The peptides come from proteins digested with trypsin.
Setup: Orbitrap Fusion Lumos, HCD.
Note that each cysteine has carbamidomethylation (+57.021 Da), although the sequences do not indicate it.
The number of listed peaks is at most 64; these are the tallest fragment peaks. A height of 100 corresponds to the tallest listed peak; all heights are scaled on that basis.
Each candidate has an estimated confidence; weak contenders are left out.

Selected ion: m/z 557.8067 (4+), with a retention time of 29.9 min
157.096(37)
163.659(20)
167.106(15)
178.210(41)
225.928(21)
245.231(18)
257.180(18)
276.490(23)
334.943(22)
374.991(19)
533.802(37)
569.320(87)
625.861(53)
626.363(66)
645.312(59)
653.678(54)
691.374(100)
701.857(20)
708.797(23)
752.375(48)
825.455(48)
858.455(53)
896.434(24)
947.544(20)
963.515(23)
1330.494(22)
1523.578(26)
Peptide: GVLDKSSYQLALQHDVAAGKK
Estimated confidence: 0.90
Mods: none
Elemental formula: C98H162N28O31
Mass error: +0.7 ppm
Bonds covered: 7 of 20
Residues the ladder does not order: G1-V2, D4-K5, S6-Q9, L12-Q13, H14-K21
Fragment ions:
825.46  y8+
533.80  y10++ +LQ
569.32  y11++ +A
625.86  y12++ +L
858.46  y16++
653.68  y18+++ +DK
691.37  y19+++ +L
157.10  b2+ +GV
626.36  y12++ 13C